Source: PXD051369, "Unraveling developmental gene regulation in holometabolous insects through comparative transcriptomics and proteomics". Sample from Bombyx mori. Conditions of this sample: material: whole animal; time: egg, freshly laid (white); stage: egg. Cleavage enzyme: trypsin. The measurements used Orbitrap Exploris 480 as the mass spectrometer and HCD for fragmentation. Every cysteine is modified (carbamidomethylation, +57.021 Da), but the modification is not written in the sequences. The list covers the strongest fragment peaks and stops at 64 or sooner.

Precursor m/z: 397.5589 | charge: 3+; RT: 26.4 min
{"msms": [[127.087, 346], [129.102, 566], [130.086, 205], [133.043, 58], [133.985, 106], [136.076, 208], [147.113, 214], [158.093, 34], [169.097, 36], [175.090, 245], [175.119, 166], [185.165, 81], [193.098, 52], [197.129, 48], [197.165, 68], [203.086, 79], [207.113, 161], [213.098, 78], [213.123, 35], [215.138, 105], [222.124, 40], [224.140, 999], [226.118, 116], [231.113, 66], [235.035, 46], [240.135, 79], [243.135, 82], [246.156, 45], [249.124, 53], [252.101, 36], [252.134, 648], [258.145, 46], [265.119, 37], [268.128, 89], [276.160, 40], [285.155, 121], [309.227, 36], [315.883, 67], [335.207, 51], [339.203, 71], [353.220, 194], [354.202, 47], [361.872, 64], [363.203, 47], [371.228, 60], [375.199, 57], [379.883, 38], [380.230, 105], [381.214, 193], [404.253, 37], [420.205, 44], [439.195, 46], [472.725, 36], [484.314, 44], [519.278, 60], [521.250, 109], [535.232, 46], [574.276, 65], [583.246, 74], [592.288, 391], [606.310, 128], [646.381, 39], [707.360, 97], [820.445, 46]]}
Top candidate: KLELTSDKEK [99%]
Mods: none
Chemical formula: C51H91N13O19
Cleavages seen: 7 of 9
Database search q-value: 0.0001
Source protein: Isoleucine--tRNA ligase, cytoplasmic (A0A8R2ANA7)
Stretches of unproven order: K1-E3
Fragment assignments: y1-H2O (129.10), y1-NH3 (130.09), y1 (147.11), y2-H2O (258.15), y2 (276.16), b3-H2O (353.22), b3-NH3 (354.20), b3 (371.23), y3 (404.25), b4 (484.31), y4 (519.28), y5 (606.31), y6 (707.36), y7 (820.45)